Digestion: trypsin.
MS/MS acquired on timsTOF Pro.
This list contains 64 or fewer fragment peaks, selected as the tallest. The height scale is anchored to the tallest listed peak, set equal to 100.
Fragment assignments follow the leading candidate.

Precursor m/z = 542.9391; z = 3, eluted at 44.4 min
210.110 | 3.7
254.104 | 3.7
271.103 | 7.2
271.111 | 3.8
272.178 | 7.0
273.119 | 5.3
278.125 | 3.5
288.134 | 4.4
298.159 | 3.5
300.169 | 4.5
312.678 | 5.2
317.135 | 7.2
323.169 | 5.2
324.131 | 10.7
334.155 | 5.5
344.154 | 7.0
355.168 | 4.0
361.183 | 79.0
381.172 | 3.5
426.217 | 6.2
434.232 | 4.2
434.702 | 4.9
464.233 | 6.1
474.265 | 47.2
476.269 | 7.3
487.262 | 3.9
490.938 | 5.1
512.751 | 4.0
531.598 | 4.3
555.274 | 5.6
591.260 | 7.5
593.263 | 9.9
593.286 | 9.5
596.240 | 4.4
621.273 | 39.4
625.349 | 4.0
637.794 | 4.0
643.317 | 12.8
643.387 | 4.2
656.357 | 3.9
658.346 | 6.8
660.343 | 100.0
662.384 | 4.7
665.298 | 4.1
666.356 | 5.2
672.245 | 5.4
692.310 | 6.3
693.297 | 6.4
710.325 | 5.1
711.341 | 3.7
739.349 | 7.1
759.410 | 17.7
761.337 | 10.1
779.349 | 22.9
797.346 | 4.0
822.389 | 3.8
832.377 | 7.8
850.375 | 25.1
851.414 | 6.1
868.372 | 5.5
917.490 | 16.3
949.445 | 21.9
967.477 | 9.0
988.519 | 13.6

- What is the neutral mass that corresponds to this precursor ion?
  Taking the proton mass 1.00728 off the m/z and then multiplying by 3 gives 1625.795 Da.

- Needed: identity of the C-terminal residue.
  Arginine [R].

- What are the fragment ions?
  y(3)+ = 361.183 | y(4)+ = 474.265 | y(5)+ = 660.343 | y(6)+ = 759.410 | y(8)+ = 917.490 | y(9)+ = 988.519 | y(12)++ = 656.357 | b(6)+ = 710.325 | b(7)+ = 797.346 | b(8)++ = 434.702 | b(9)+ = 967.477 | y(2)-NH3+ = 273.119 | y(3)-NH3+ = 344.154 | y(5)-NH3+ = 643.317 | b(5)-H2O+ = 621.273 | b(6)-H2O+ = 692.310 | b(7)-H2O+ = 779.349 | b(8)-H2O+ = 850.375 | b(9)-H2O+ = 949.445 | a(2)+ = 288.134 | int(WI) = 300.169

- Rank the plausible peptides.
  EWVSHASAVWIADR (0.99)

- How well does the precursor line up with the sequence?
  By calculation the m/z is 542.9390, which means an error of +0.3 ppm.